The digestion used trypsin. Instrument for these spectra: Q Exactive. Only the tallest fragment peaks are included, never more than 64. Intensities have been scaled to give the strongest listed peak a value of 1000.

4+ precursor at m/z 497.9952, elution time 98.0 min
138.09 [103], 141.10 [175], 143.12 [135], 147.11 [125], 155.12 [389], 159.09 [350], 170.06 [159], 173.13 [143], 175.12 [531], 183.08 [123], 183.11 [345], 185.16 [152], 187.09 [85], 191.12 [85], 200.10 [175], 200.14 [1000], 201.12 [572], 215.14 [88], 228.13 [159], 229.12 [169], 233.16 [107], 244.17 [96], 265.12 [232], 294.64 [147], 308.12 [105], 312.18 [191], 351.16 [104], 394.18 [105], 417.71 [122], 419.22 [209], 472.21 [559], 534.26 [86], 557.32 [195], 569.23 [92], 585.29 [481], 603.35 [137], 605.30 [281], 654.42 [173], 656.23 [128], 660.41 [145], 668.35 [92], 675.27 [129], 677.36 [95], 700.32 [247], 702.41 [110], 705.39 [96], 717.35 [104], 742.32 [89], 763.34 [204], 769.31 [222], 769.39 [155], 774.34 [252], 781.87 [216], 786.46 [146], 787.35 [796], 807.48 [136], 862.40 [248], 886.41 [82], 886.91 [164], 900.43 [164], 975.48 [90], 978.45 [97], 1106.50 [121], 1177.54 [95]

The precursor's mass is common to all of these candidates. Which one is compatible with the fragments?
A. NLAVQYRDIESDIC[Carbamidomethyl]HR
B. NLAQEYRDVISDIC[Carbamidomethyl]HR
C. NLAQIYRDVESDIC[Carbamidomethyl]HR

Select B (NLAQEYRDVISDIC[Carbamidomethyl]HR). b and y ions with a match: 8 for A, 11 for B and 9 for C.

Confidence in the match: 0.99
Annotation: y_1 at 175.12, a_2 at 200.14, b_2 at 228.13, y_2 at 312.18, y_6^2 at 394.18, y_3 at 472.21, internal YRDV at 534.26, y_4 at 585.29, y_5 at 700.32, y_11^2 at 717.35, y_12^2 at 781.87, y_6 at 787.35, y_7 at 900.43